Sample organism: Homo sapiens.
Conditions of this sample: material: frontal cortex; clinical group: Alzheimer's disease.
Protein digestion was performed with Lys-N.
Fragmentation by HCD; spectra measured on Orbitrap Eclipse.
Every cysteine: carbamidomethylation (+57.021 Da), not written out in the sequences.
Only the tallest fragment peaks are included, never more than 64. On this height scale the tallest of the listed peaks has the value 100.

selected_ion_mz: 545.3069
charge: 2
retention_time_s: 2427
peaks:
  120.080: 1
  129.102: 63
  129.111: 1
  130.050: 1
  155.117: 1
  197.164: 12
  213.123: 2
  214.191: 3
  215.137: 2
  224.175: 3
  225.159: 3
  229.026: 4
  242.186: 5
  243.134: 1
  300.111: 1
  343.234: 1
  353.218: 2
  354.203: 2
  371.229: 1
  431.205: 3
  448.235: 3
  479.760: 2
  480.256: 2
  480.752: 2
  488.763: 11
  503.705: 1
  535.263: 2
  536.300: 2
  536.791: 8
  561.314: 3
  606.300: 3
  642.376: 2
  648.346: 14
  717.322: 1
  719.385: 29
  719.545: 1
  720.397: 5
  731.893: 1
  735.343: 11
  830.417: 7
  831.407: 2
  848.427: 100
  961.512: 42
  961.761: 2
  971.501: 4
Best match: KIEASLCRI (confidence 99%)
Precursor mass error: -1.8 ppm | Bonds covered: 7 of 8 | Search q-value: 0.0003 | Taxon: Homo sapiens | Order not shown by the fragments: C7-R8
Fragment ions:
129.111 imm(R)
213.123 b4-NH3^2+
214.191 a2
215.137 internal IE-CO
224.175 b2-H2O
225.159 b2-NH3
242.186 b2
243.134 internal IE
343.234 a3
353.218 b3-H2O
354.203 b3-NH3
371.229 b3
431.205 y3-NH3
448.235 y3
479.760 b8^2+
536.300 p-H2O^2+
536.791 p-NH3^2+
561.314 y4
642.376 b6
648.346 y5
719.385 y6
830.417 y7-H2O
831.407 y7-NH3
848.427 y7
961.512 y8